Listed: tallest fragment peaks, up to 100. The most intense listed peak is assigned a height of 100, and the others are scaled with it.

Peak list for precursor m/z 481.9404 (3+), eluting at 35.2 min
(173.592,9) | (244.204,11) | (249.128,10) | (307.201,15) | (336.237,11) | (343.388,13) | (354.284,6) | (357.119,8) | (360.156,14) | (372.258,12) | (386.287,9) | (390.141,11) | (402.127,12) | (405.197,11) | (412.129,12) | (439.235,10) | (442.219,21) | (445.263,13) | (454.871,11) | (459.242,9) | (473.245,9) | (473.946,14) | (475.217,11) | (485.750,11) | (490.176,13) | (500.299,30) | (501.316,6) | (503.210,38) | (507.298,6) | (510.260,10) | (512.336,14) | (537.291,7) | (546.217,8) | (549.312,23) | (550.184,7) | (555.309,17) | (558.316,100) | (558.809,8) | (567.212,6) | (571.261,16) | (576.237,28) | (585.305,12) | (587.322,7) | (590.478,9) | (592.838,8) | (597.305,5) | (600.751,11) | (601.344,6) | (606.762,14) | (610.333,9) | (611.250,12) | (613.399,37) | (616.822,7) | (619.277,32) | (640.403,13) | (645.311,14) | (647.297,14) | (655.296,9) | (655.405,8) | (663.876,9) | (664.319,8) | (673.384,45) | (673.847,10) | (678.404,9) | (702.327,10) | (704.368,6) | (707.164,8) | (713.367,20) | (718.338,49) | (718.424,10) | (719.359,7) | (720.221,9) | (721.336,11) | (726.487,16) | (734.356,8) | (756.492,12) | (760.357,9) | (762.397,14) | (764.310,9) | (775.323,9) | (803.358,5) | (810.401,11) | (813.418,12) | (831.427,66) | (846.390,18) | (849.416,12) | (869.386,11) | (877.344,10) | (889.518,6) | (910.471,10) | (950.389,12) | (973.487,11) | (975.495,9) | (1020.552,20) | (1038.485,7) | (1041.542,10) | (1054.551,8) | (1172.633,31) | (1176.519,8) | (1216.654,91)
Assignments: 307.201 y5++, 372.258 y3, 445.263 y7++, 537.291 b5-H2O, 549.312 y9-H2O++, 555.309 b5, 558.316 y9++, 613.399 y5, 663.876 y11-H2O++, 718.338 b6, 726.487 y6, 813.418 b7-H2O, 831.427 b7, 889.518 y7, 1054.551 b9-H2O, 1216.654 y10
Plausible peptides:
- VKTPEM(diox)IIQKPK (90%)
PTMs: dioxidation on M6
Elemental formula: C64H114N16O19S
Calculated mass: 1442.8167 Da
Share of listed intensity explained: 32%
Backbone bonds with an ion: 6 of 11
Protein: Neuroblast differentiation-associated protein AHNAK (AHNAK, Q09666)
Protein's organism: Homo sapiens
Neutral mass: 1442.799 Da
Residues whose order the peaks leave open: V1-K2, P4-E5, I8-Q9, K10-K12

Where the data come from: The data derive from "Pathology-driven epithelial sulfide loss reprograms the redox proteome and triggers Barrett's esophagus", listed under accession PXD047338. Sample source (organism): Homo sapiens. The study examines protein persulfidation and total proteome changes in esophageal epithelium across healthy squamous, reflux-exposed (GERD) and metaplastic (Barrett's esophagus) tissue from patients. Experimental models altering hydrogen sulfide levels are also used. Recorded for this sample: material: esophageal biopsy. Digestion was done with trypsin. Instrument for these spectra: timsTOF Pro 2.